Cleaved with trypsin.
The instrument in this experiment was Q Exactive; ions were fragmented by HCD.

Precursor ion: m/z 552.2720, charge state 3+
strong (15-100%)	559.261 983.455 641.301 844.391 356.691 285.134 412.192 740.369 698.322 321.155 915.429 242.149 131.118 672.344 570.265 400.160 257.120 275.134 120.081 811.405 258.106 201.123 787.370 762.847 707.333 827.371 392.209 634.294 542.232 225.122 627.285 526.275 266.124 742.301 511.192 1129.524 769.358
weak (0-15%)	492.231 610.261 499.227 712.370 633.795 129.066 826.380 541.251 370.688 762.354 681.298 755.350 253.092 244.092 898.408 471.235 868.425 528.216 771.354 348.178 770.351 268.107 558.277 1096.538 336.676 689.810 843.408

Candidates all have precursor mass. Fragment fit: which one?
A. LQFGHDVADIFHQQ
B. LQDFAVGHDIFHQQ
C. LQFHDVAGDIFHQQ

Candidate C.

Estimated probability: 0.99
Assigned peaks:
mz,ion
120.081,imm F
129.066,y1-H2O
225.122,b2-NH3
242.149,b2
244.092,internal AGD
253.092,internal HD
258.106,y2-NH3
266.124,internal HQ
275.134,y2
285.134,internal FH
321.155,b5^2
336.676,y5^2
370.688,b6^2
400.160,internal FHD
412.192,y3
492.231,b9^2
499.227,internal FHDV
526.275,b4
528.216,internal QFHD
541.251,y4-H2O
542.232,y4-NH3
559.261,y4
633.795,y11^2
634.294,y11^2 13C
641.301,b5
672.344,y5
698.322,y12-H2O^2
707.333,y12^2
712.370,a6
740.369,b6
762.354,y13-H2O^2
762.847,y13-NH3^2
769.358,y6-H2O
770.351,y6-NH3
771.354,y13^2
787.370,y6
811.405,b7
826.380,y7-H2O
827.371,y7-NH3
844.391,y7
868.425,b8
898.408,y8-NH3
915.429,y8
983.455,b9
1096.538,b10
1129.524,y10